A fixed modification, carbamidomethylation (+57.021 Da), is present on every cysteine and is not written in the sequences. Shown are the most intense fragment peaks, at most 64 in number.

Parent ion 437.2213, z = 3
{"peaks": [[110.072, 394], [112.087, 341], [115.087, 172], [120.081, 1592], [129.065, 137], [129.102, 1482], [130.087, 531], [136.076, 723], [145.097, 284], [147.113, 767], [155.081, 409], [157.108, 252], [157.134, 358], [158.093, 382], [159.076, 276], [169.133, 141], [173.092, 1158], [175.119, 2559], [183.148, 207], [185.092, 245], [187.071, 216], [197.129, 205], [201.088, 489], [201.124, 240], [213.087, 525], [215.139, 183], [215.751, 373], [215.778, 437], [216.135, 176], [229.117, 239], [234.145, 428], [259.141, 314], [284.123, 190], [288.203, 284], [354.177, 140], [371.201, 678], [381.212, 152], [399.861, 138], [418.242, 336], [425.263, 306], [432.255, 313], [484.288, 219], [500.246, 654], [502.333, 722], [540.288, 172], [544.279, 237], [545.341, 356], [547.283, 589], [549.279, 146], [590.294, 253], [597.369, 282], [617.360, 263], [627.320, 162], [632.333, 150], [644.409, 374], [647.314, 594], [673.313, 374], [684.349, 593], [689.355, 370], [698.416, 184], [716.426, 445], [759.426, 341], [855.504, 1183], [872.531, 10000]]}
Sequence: LPDATQGSDHLR (prob. 0.90)
Mods: none
Formula: C54H88N18O20
Explained intensity: 15%
Bond coverage: 6 of 11
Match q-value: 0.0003
Protein match: L-ascorbate peroxidase (LOC100838967, I1GQU0)
Protein positions: 132-143
Organism: Brachypodium distachyon
Neutral mass: 1308.642 Da
Residues whose order the peaks leave open: L1-Q6
Peaks accounted for: 175.119: y(1), 288.203: y(2), 425.263: y(3), 540.288: y(4), 627.320: y(5), 684.349: y(6), 157.108: y(1)-H2O, 158.093: y(1)-NH3, 183.148: a(2), 110.072: immonium H, 112.087: immonium R-NH3

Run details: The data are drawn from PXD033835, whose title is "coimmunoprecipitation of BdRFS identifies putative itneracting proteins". Species: Brachypodium distachyon. Digestion enzyme: trypsin. Acquisition instrument: Q Exactive HF. Where isotope peaks gave a fragment's charge, it was converted to its singly charged m/z.